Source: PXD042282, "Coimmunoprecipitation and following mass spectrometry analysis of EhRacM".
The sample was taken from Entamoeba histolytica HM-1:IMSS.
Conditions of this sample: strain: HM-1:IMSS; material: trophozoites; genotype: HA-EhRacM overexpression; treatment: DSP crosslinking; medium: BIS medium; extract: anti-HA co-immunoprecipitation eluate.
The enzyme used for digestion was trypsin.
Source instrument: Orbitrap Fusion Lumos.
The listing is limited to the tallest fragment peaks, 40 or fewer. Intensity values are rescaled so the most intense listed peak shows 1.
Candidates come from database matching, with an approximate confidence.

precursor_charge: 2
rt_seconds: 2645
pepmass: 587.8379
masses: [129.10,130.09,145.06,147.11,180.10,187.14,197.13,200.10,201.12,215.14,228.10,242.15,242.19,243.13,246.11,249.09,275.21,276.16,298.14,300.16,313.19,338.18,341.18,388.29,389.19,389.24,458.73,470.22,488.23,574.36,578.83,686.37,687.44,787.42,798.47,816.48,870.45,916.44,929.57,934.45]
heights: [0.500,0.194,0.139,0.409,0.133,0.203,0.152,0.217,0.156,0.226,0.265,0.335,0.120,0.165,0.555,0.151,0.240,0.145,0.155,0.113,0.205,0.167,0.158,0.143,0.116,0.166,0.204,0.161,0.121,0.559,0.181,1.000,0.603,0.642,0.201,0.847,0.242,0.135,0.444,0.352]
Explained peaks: y(7) 816.48, y(6) 687.44, y(5) 574.36, b(3) 246.11, y(1)-H2O 129.10, y(8) 929.57, y(1) 147.11, b(3)-H2O 228.10, y(2) 275.21, TL internal 215.14, TL-CO internal 187.14, y(7)-H2O 798.47, y(1)-NH3 130.09, precursor-H2O^2 578.83, LE internal 243.13, b(5)-H2O 470.22, b(4)-H2O 341.18, TL-H2O internal 197.13, y(3) 388.29, b(2) 145.06, b(5) 488.23, LK internal 242.19, EIG internal 300.16
Best match: SGTLEIGELKK
Estimated probability: 0.99
Cleavages seen: 8 of 10; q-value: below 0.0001; Protein's organism: Entamoeba histolytica; Precursor neutral mass: 1173.661 Da; Residues the ladder does not order: S1-G2, G7-E8
Looks chimeric with: AGLM[Oxidation]TPAEIEK [z=2] - b(3) 242.15, y(2) 276.16, b(4) 389.19, y(3) 389.24, y(6) 686.37, y(7) 787.42, y(8) 934.45